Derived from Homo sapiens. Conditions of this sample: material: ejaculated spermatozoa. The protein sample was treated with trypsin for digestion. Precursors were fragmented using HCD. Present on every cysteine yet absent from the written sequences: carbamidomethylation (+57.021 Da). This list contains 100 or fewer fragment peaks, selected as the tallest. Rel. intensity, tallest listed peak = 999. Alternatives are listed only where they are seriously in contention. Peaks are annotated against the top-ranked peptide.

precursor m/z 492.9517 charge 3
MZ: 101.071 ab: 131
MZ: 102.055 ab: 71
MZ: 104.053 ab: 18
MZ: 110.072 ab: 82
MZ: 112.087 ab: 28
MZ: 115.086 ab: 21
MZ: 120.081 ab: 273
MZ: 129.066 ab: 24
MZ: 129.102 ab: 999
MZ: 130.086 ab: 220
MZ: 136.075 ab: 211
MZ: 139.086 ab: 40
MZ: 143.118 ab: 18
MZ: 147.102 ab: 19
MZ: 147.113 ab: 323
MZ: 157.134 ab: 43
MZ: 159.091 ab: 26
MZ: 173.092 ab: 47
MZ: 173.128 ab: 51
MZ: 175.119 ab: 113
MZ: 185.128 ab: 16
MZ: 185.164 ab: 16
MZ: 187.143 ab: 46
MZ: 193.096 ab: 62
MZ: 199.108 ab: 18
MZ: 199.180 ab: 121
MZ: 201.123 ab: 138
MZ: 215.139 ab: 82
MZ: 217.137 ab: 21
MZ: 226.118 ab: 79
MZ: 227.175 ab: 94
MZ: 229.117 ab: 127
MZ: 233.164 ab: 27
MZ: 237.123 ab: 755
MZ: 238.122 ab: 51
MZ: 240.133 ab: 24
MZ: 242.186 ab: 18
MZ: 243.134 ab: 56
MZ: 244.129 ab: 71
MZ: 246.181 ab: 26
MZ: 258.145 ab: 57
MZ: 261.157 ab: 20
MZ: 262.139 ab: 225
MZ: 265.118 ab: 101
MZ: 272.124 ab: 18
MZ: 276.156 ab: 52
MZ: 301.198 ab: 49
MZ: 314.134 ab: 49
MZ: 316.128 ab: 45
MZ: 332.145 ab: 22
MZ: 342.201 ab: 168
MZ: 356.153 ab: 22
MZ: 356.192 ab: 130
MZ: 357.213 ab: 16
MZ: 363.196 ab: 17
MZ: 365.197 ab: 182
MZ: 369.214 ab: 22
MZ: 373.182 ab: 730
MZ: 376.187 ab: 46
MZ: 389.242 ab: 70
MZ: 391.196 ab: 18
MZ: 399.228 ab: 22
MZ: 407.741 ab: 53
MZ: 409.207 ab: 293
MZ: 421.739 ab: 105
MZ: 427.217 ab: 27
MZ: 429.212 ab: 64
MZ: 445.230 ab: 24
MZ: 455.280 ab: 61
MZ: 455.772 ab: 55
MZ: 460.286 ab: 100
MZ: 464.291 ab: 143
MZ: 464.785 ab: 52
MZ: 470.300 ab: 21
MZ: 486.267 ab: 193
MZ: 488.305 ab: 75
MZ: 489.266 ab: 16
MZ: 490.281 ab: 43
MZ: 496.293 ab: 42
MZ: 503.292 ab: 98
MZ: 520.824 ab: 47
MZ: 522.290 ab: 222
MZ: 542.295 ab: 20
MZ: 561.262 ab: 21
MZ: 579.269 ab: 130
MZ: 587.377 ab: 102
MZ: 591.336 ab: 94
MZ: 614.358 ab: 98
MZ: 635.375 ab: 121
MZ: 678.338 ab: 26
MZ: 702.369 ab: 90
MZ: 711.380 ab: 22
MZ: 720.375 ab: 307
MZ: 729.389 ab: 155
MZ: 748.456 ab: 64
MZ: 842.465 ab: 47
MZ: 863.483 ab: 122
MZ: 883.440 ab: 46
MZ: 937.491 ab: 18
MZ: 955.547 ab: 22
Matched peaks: 112.09 (R-NH3 immonium), 120.08 (F immonium), 129.10 (y1-H2O), 130.09 (y1-NH3), 147.11 (y1), 244.13 (y2-H2O), 262.14 (y2), 342.20 (internal-DLI), 356.15 (b3-NH3), 356.19 (b6-H2O^2+), 357.21 (internal-DLK), 365.20 (b6^2+), 373.18 (b3), 376.19 (internal-IFD), 391.20 (y3-H2O), 409.21 (y3), 421.74 (b7^2+), 486.27 (b4), 489.27 (internal-IIFD), 496.29 (y8^2+), 522.29 (y4), 614.36 (b5), 635.38 (y5), 711.38 (b6-H2O), 729.39 (b6), 748.46 (y6), 842.47 (b7), 863.48 (y7), 955.55 (b8)
Best match: RTDLKDLIIFDK 0.99
Modifications: none
Molecular formula: C67H113N17O20
Calculated monoisotopic mass: 1475.8348 Da
Explained intensity: 50%
Protein: Centrosomal protein of 70 kDa (CEP70, Q8NHQ1)
Position in protein: 49-60
Species: Homo sapiens